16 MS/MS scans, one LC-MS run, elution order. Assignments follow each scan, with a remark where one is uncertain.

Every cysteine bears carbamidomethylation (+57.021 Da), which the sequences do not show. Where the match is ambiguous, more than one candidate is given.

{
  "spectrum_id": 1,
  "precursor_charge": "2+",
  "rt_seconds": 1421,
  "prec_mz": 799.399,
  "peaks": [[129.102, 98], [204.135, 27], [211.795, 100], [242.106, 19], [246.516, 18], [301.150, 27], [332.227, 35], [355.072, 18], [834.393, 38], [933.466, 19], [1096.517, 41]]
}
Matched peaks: y2 204.135, y3 332.227, y8 834.393, y9 933.466, y10 1096.517, b3 301.150, y1-H2O 129.102
Rank 1: KGDTVYVNSGEDKGK via the M+1 peak 90%

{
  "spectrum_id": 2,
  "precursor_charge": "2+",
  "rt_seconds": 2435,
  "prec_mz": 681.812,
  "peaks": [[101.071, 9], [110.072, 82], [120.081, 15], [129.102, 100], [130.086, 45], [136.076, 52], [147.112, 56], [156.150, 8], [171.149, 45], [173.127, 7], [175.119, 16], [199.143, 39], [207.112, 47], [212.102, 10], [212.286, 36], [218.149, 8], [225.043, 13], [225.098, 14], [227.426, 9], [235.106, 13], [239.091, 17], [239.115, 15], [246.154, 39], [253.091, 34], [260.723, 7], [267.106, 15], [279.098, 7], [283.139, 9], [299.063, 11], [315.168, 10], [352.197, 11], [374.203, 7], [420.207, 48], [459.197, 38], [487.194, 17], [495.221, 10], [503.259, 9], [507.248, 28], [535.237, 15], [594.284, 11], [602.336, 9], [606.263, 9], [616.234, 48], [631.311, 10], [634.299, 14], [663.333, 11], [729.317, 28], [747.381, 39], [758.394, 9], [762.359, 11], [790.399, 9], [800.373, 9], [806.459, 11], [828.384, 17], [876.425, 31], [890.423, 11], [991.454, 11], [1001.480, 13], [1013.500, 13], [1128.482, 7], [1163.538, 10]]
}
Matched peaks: y1 147.112, y2 218.149, y4 420.207, y5 535.237, y6 634.299, y7 747.381, y8 876.425, y9^2+ 507.248, b2 235.106, b4 487.194, b5 616.234, b6 729.317, b7 828.384, y1-H2O 129.102, y1-NH3 130.086, y3-H2O 315.168, a2 207.112, a4 459.197, DH-CO internal 225.098, HE-CO internal 239.115, DH internal 253.091, HE internal 267.106, YD internal 279.098, DHEL internal 495.221, immonium H 110.072, immonium Y 136.076
Rank 1: AYDHELVDSS[Formyl]AK 50%; alternatively AYDHELVDS[Formyl]SAK 40%
The site of the modification is ambiguous.

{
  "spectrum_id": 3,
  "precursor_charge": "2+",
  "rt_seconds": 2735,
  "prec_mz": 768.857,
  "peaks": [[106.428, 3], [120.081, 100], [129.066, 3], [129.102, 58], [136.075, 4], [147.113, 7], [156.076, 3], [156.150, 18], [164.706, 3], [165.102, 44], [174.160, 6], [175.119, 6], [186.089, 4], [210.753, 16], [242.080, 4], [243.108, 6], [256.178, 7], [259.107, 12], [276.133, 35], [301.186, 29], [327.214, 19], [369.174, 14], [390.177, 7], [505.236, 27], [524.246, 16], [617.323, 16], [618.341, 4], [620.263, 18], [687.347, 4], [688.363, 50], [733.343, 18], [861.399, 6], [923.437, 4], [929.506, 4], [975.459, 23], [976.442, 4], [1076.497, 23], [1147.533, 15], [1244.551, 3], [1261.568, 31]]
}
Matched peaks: y1 175.119, y4 505.236, y5 620.263, y6 733.343, y7 861.399, y9 1076.497, y10 1147.533, y11 1261.568, b2 276.133, b3 390.177, y11-NH3 1244.551, b2-NH3 259.107, NA internal 186.089, QN internal 243.108, immonium F 120.081
Rank 1: FQNATNQLDNTS[Formyl]R 50%; alternatively FQNATNQLDNT[Formyl]SR 40%
The site of the modification is ambiguous.

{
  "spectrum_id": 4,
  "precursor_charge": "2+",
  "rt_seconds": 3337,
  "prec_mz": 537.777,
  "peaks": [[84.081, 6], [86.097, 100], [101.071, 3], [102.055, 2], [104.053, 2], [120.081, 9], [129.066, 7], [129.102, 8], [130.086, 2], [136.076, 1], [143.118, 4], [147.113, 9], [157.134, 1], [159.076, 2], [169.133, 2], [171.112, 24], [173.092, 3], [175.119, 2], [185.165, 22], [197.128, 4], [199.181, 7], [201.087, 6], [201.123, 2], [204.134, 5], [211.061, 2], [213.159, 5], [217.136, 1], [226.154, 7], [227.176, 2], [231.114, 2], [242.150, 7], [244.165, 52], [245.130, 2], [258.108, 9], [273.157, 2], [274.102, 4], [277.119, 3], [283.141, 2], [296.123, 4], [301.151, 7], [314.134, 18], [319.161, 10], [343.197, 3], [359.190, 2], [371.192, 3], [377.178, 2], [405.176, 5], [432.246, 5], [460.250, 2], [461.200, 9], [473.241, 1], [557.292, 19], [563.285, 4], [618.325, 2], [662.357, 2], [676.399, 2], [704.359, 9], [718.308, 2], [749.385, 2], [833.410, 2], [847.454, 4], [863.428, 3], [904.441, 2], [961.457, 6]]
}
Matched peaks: none
Rank 1: unidentified

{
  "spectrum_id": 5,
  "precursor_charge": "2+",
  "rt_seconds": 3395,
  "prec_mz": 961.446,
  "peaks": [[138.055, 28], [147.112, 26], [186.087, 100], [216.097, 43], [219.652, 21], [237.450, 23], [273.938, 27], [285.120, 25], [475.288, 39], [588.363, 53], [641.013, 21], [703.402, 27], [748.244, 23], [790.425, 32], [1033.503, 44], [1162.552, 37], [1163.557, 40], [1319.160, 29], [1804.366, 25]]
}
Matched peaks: y1 147.112, y4 475.288, y5 588.363, y6 703.402, y7 790.425, y9 1033.503, y10 1162.552, b2 186.087, QS internal 216.097, y10 isotope 1163.557
Rank 1: NAGSESNVEDQSDLTNIK via the M+1 peak 90%

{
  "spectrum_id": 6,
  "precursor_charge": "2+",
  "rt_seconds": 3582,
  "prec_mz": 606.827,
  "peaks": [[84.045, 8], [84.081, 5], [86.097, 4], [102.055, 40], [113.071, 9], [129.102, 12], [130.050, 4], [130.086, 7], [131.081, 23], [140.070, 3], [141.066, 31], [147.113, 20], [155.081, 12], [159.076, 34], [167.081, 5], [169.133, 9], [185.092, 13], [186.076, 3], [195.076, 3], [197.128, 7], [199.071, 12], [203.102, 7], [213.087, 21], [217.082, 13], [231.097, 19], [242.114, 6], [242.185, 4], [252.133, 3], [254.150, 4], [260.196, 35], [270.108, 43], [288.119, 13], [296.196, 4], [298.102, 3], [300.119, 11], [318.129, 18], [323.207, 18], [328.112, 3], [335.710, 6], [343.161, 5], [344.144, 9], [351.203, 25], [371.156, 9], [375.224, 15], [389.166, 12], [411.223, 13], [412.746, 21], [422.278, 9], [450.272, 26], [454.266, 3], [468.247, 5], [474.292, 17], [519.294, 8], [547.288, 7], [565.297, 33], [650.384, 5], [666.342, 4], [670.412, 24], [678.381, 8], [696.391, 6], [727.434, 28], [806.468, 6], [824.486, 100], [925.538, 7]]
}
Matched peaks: y1 147.113, y2 260.196, y3 375.224, y4 474.292, y6 670.412, y6^2+ 335.710, y7 727.434, y8 824.486, y8^2+ 412.746, y9 925.538, b2 159.076, b3 288.119, b4 389.166, y1-H2O 129.102, y1-NH3 130.086, y2-H2O 242.185, y9-H2O^2+ 454.266, b2-H2O 141.066, b3-H2O 270.108, b4-H2O 371.156, a2 131.081, PG internal 155.081, PV-CO internal 169.133, PV internal 197.128, SQ[Deamidated]-H2O internal 199.071, Q[Deamidated]T-CO internal 203.102, Q[Deamidated]T-H2O internal 213.087, SQ[Deamidated] internal 217.082, Q[Deamidated]T internal 231.097, PGP internal 252.133, GPV internal 254.150, PVV internal 296.196, SQ[Deamidated]T-H2O internal 300.119, SQ[Deamidated]T internal 318.129, PGPV internal 351.203, PVVD internal 411.223, PGPVV internal 450.272, PGPVVD internal 565.297, immonium K-NH3 84.081, immonium L/I 86.097
Rank 1: ASQ[Deamidated]TPGPVVDLK 99%

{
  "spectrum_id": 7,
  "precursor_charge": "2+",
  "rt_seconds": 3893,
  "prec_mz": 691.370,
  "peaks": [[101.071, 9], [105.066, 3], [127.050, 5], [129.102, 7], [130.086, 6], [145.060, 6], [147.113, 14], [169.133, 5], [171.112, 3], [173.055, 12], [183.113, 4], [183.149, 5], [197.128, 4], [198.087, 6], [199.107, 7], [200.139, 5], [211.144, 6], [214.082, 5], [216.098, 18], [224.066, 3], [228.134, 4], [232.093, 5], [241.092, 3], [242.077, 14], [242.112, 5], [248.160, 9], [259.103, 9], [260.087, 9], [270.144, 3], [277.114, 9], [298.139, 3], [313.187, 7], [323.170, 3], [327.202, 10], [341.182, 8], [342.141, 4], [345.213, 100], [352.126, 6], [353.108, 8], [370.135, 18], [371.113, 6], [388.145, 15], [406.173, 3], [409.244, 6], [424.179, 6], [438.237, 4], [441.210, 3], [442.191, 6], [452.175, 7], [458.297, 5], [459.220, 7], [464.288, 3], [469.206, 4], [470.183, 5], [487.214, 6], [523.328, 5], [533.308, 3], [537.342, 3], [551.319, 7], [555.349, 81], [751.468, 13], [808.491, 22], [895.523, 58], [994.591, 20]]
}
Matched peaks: y1 147.113, y2 248.160, y3 345.213, y4 458.297, y5 555.349, y7 751.468, y8 808.491, y9 895.523, y10 994.591, b2 173.055, b3 260.087, b4 388.145, b5 487.214, y1-H2O 129.102, y1-NH3 130.086, y3-H2O 327.202, y5-H2O 537.342, b3-H2O 242.077, b4-H2O 370.135, b5-H2O 469.206, b5-NH3 470.183, a2 145.060, a3 232.093, a5 459.220, PV-CO internal 169.133, PT-CO internal 171.112, PL-CO internal 183.149, PV internal 197.128, SQ-H2O internal 198.087, PT internal 199.107, QV-CO internal 200.139, PL internal 211.144, SQ internal 216.098, QV internal 228.134, SGP internal 242.112, VSGP internal 341.182, PLPT internal 409.244, immonium Q 101.071
Rank 1: N[Deamidated]GSQVSGPVPLPTK 99%

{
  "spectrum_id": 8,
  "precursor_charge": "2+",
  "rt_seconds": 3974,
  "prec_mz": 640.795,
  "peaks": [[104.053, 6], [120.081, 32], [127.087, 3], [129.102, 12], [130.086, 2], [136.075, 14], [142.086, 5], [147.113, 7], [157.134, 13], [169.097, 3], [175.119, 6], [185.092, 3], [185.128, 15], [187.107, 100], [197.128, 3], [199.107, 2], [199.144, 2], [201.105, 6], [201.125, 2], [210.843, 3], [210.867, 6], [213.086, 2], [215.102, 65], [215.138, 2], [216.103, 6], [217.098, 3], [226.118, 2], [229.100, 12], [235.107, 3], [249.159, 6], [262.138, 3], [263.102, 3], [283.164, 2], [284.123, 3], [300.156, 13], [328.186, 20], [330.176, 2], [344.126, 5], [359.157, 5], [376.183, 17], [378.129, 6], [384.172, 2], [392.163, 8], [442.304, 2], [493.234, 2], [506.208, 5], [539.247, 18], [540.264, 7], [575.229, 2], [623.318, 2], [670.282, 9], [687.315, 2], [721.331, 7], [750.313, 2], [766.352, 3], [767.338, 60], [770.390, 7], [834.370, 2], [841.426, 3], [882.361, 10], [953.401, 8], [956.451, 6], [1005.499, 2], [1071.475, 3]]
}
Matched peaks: y1 147.113, y2 262.138, y3 376.183, y4 539.247, y5 670.282, y6 767.338, y6^2+ 384.172, y7 882.361, y8 953.401, b2 215.102, b3 328.186, y1-H2O 129.102, y1-NH3 130.086, y3-NH3 359.157, y6-NH3 750.313, a2 187.107, LA-CO internal 157.134, DP-CO internal 185.092, LA internal 185.128, PM-CO internal 201.105, DP internal 213.086, PM internal 229.100, ADP internal 284.123, LAD internal 300.156, DPM internal 344.126, PMY internal 392.163, PMYN internal 506.208, immonium M 104.053, immonium Y 136.075
Rank 1: DVLADPMYNN[Deamidated]K 98%

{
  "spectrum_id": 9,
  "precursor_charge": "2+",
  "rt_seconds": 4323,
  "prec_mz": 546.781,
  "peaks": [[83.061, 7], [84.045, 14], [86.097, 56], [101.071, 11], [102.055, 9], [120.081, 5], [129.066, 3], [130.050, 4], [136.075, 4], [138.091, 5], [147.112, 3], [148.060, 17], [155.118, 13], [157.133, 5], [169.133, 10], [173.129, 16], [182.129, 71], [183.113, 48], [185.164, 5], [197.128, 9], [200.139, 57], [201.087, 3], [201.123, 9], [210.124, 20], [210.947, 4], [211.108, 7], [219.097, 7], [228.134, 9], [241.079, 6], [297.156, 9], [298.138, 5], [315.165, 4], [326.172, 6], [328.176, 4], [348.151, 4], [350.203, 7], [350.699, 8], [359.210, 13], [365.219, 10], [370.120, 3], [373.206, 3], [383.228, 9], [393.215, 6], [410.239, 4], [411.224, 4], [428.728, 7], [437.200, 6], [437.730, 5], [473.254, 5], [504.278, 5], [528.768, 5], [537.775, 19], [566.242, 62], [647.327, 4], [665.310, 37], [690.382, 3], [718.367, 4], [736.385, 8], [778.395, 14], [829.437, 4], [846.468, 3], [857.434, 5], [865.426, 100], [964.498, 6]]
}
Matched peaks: y1 148.060, y2 219.097, y3 370.120, y5 566.242, y6 665.310, y7 778.395, y8 865.426, y9 964.498, b2 228.134, b3 315.165, y1-H2O 130.050, y2-H2O 201.087, b2-H2O 210.124, b2-NH3 211.108, b3-H2O 297.156, b3-NH3 298.138, b4-H2O 410.239, b4-NH3 411.224, b8-NH3 857.434, a1 101.071, a2 200.139, prec-H2O^2+ 537.775, VP-CO internal 169.133, SI-CO internal 173.129, SI-H2O internal 183.113, VP internal 197.128, SI internal 201.123, PVE[Cation:Na] internal 348.151, immonium E-H2O 84.045, immonium L/I 86.097, immonium E 102.055
Rank 1: QVSIVPVEAE with a sodium ion in place of a proton (+21.982 Da); the site is not settled 90%

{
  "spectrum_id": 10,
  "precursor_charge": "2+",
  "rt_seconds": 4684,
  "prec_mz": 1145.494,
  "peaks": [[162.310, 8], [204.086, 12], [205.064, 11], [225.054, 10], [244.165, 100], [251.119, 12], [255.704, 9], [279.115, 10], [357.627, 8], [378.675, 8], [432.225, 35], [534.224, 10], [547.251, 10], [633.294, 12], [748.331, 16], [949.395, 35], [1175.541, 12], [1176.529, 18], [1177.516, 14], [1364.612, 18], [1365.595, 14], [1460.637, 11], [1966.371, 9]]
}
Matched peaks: y2 244.165, y4 432.225, y5 547.251, y7 748.331, y9 949.395, y12 1176.529, y14 1364.612, b2 279.115, y15-H2O 1460.637, a2 251.119, M[Oxidation]G internal 205.064
Rank 1: MFSEM[Oxidation]GLNSTGGLSNNSN[Deamidated]GMPK 85%; alternatively anything else 15%

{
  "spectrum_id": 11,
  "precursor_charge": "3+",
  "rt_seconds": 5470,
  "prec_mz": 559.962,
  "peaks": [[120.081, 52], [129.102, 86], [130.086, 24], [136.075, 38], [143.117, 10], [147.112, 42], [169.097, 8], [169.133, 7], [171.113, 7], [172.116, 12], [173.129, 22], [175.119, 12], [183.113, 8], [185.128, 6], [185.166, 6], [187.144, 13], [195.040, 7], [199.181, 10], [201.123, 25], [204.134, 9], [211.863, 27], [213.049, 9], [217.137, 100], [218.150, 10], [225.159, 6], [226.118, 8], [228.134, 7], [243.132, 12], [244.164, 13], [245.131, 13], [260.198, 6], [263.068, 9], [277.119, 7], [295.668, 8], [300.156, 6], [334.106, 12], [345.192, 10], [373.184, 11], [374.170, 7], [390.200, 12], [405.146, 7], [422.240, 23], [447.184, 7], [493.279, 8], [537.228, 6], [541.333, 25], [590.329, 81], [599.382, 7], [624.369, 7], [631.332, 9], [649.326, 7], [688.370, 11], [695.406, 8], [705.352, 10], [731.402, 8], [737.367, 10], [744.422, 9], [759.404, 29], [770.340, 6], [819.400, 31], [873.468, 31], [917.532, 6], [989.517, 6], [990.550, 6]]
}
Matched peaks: y1 147.112, y2 218.150, y3^2+ 183.113, y4 422.240, y5 493.279, y6 590.329, y6^2+ 295.668, y7 705.352, y8 819.400, b5 541.333, b6 688.370, b7 759.404, y1-H2O 129.102, y1-NH3 130.086, y2-NH3 201.123, b2-NH3 225.159, b3-H2O^2+ 169.133, b6-CH4SO 624.369, b7-CH4SO 695.406, PAG internal 226.118, LAD internal 300.156, ADM[Oxidation] internal 334.106, PAGF internal 373.184, ADM[Oxidation]A internal 405.146, immonium F 120.081
Rank 1: KILADM[Oxidation]AVNDPAGFAK via the M+1 peak 99%

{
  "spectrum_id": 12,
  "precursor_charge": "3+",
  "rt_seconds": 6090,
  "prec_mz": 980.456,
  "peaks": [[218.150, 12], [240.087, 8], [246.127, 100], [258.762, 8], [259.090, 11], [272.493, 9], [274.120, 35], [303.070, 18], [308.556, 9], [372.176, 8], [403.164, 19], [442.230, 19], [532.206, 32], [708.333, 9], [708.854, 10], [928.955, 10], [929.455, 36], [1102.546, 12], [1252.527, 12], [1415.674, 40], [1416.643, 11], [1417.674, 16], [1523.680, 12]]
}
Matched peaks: y2 218.150, y9 1102.546, y12 1415.674, y12^2+ 708.333, y16^2+ 928.955, b2 274.120, b3 403.164, b4 532.206, a2 246.127, EE internal 259.090, IEE internal 372.176, DPTK internal 442.230, y16^2+ isotope 929.455
Rank 1: CIEEIGTYDPTKDPSEYHVNEELAK via the M+2 peak 90%

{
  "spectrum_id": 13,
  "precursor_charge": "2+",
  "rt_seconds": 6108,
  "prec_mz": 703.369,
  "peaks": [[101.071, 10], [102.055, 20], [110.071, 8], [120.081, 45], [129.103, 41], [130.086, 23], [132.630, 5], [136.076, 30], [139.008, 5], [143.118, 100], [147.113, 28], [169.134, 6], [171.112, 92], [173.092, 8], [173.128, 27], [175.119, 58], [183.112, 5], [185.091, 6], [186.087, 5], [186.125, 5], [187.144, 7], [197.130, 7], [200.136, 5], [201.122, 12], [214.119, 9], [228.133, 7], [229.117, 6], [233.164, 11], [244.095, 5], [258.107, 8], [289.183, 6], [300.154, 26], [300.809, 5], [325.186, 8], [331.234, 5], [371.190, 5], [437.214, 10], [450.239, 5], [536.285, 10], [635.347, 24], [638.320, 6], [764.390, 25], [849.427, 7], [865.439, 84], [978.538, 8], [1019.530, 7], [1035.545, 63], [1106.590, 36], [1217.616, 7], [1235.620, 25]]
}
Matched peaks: y1 175.119, y3 437.214, y4 536.285, y5 635.347, y7 865.439, y8 978.538, y9 1035.545, y10 1106.590, y11 1235.620, b2 171.112, b3 300.154, b4 371.190, y11-H2O 1217.616, a2 143.118, VE-CO internal 201.122, VE internal 229.117, EAG internal 258.107, immonium E 102.055, immonium F 120.081
Rank 1: AVEAGIE[Methyl]SVVFDR 85%; alternatively anything else 15%

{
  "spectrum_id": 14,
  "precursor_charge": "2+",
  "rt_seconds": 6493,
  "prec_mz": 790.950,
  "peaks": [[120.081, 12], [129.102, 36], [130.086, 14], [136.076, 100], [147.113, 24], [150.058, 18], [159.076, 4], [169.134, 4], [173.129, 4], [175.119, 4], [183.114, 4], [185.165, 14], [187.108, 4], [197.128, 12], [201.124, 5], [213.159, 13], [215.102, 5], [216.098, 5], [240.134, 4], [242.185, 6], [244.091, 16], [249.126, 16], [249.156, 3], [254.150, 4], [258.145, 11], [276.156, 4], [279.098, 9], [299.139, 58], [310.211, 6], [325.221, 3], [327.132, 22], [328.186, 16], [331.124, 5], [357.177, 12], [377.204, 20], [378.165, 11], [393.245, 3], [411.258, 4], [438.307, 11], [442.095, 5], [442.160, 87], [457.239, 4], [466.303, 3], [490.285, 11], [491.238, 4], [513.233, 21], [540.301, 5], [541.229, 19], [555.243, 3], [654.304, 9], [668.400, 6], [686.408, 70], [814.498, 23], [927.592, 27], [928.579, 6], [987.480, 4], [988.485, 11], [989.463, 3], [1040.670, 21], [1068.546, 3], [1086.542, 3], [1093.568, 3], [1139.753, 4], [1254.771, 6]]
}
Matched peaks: none
Rank 1: unidentified

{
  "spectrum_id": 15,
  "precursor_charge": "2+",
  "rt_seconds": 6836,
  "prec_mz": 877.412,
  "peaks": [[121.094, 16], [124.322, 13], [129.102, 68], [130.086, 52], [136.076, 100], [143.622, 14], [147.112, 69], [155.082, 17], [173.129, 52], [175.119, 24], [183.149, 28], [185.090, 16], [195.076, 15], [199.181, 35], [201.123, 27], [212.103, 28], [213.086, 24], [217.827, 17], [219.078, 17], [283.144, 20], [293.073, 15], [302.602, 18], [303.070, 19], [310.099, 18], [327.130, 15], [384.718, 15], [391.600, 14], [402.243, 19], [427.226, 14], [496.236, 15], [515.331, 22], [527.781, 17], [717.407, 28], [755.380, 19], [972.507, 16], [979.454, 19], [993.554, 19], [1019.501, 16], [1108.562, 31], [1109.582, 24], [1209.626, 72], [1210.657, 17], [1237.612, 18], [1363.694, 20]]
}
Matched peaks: y1 175.119, y4 402.243, y5 515.331, y7 717.407, y9 993.554, y11 1209.626, b2 212.103, b3 327.130, y13-CH4SO 1363.694, b2-NH3 195.076, b3-NH3 310.099, immonium Y 136.076
Rank 1: NPDAM[Oxidation]TDYLMAIVGAR 99%

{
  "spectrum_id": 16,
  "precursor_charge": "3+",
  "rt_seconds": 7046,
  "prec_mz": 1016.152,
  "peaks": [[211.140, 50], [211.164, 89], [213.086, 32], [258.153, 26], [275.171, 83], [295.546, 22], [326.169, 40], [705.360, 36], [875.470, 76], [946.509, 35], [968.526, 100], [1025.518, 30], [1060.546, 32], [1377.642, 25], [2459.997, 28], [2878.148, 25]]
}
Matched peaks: y3 275.171, y9 875.470, y10 946.509, y11 1060.546
Rank 1: TVGSDIANGEIM[Oxidation]VMSFDTTNAGLTDTLAGK via the M+1 peak 30%; alternatively TVGSDIANGEIMVM[Oxidation]SFDTTNAGLTDTLAGK via the M+1 peak 30%; alternatively anything else 40%
The site of the modification is ambiguous.

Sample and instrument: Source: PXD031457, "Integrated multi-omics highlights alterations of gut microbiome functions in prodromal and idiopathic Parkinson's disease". Sample details: organism: human gut metagenome; material: feces; clinical group: idiopathic REM sleep behaviour disorder. Digestion: trypsin. MS instrument: Q Exactive HF.